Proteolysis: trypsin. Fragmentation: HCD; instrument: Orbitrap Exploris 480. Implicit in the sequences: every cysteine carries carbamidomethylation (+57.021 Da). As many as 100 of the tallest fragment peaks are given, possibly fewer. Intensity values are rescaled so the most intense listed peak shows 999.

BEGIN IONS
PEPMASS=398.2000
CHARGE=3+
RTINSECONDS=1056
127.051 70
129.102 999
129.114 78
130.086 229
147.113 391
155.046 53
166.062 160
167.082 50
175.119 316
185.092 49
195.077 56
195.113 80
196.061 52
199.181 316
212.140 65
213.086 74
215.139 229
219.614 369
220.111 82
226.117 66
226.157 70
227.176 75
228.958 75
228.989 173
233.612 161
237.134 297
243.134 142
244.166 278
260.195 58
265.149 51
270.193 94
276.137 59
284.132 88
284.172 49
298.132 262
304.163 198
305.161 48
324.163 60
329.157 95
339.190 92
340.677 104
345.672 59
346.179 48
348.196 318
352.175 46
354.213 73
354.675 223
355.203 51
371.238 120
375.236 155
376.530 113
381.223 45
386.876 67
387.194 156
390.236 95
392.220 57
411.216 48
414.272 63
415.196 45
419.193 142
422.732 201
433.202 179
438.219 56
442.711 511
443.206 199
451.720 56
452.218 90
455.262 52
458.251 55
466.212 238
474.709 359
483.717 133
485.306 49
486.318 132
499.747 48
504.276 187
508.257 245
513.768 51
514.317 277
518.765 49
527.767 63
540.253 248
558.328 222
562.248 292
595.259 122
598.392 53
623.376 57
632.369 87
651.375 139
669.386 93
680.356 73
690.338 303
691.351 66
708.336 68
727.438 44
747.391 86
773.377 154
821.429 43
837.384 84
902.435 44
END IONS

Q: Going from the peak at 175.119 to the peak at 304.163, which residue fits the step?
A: The peaks are 129.044 apart, matching glutamate (E) with residue mass 129.043.

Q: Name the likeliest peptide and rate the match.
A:
  ILEM[Oxidation]KEEER (confident, 99%)

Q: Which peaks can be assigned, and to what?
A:
mz,ion
474.709,y7-H2O++
199.181,a2
175.119,y1
690.338,y5
562.248,y4
540.253,y8++
508.257,y8-CH4SO++
304.163,y2
433.202,y3
387.194,y6-CH4SO++
773.377,y6-CH4SO
419.193,y6++
483.717,y7++
837.384,y6
129.114,R immonium
227.176,b2
345.672,y5++
415.196,y3-H2O